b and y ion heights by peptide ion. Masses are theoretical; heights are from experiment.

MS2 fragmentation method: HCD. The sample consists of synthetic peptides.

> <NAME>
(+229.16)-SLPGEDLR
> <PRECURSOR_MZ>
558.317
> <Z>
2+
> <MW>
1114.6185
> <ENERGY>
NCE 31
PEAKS
175.119 → 8 "y1"
288.203 → 100 "y2"
317.202 → 7 "b1"
403.230 → 3 "y3"
430.286 → 19 "b2"
584.361 → 1 "b4"
686.347 → 8 "y6"
713.403 → 5 "b5"
799.431 → 2 "y7"
828.430 → 77 "b6"
941.514 → 4 "b7"
END

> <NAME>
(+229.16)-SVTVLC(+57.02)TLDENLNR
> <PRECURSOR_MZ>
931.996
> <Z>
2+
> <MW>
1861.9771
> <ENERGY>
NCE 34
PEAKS
175.119 → 32 "y1"
289.162 → 6 "y2"
317.202 → 55 "b1"
402.246 → 7 "y3"
416.271 → 50 "b2"
516.289 → 34 "y4"
517.318 → 63 "b3"
616.387 → 65 "b4"
645.331 → 100 "y5"
729.471 → 43 "b5"
760.358 → 12 "y6"
873.442 → 10 "y7"
889.501 → 18 "b6"
974.490 → 14 "y8"
990.549 → 14 "b7"
1103.633 → 6 "b8"
1134.521 → 22 "y9"
1218.660 → 23 "b9"
1247.605 → 22 "y10"
1346.673 → 12 "y11"
1347.703 → 11 "b10"
1447.721 → 16 "y12"
1461.746 → 4 "b11"
1546.789 → 8 "y13"
1688.873 → 2 "b13"
END

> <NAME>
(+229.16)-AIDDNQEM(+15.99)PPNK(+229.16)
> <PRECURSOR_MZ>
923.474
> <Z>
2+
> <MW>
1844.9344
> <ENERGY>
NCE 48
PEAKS
301.207 → 100 "b1"
376.276 → 30 "y1"
414.291 → 28 "b2"
490.319 → 10 "y2"
529.318 → 37 "b3"
587.371 → 28 "y3"
644.345 → 38 "b4"
684.424 → 26 "y4"
758.388 → 15 "b5"
886.447 → 13 "b6"
1015.489 → 6 "b7"
END

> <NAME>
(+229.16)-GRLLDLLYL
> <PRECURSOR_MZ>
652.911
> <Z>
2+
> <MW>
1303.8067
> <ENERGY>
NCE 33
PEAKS
295.165 → 34 "y2"
392.748 → 100 "b5^2"
449.290 → 28 "b6^2"
505.832 → 72 "b7^2"
587.363 → 62 "b8^2"
784.488 → 7 "b5"
897.572 → 3 "b6"
1010.656 → 14 "b7"
END

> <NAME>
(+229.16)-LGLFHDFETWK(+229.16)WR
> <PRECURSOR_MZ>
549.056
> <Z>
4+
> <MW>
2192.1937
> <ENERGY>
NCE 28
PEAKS
175.119 → 6 "y1"
399.247 → 44 "b5^2"
456.761 → 62 "b6^2"
503.295 → 19 "y5^2"
511.932 → 100 "y9^3"
513.360 → 38 "b3"
530.295 → 12 "b7^2"
560.954 → 12 "y10^3"
567.817 → 19 "y6^2"
594.816 → 12 "b8^2"
611.675 → 12 "b11^3"
641.351 → 50 "y7^2"
660.428 → 62 "b4"
698.864 → 100 "y8^2"
767.394 → 25 "y9^2"
END